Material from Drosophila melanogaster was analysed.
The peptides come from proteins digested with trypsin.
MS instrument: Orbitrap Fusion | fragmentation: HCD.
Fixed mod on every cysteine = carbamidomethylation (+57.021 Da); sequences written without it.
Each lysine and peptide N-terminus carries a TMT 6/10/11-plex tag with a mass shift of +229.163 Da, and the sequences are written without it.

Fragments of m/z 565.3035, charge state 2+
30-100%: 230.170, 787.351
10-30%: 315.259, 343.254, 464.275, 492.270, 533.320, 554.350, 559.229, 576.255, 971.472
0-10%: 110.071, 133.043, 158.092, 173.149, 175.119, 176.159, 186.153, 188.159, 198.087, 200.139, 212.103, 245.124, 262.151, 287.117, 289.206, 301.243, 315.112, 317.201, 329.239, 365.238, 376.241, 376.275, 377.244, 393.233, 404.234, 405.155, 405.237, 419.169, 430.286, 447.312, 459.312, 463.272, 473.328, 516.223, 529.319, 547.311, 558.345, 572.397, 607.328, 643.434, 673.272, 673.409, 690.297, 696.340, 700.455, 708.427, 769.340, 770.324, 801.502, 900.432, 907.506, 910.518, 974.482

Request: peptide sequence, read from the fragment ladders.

A neutral mass of 1128.592 Da follows from the precursor at m/z 565.3035 with charge 2+.

y ions in order from the C-terminus, measured from water plus a proton (19.018):
y1 175.119: +156.101 = R
y2 262.151: +87.032 = S
y? 576.255: +314.104 = a gap of unknown composition
y? 690.297: +114.042 = N
y? 787.351: +97.054 = P
Beyond the last y ion, up to the whole peptide (MH+): 342.25 = L/I with the terminal +229.16

The b series goes from the N-terminus, and its starting value is a proton (1.007):
b1 343.254: +342.247 = L/I with the terminal +229.16
b3 554.350: +211.096 = a gap consistent with N + P
b5 708.427: +154.077 = a gap consistent with G + P
End of the b ladder to MH+ - H2O: 403.16 = a gap of unknown composition

b 708.427 plus y 262.151 differs from the neutral mass plus two protons by 160.03 = C(+57.02)

From these steps alone: LPN<gap 154.077>CSR. Any L could be I.

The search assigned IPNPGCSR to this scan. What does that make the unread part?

PG weighs 154.074, for the gap of 154.077.
Calculated mass 1128.591 Da; observed 1128.592 Da.

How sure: very high
Fragment matches:
133.043  imm C(cam)
158.092  y1-17
175.119  y1
230.170  tag ion
245.124  y2-17
262.151  y2
315.112  PGC internal
315.259  a1
343.254  b1
405.155  y3-17
554.350  b3
559.229  y5-17
576.255  y5
673.272  y6-17
690.297  y6
708.427  b5
769.340  y7-18
770.324  y7-17
787.351  y7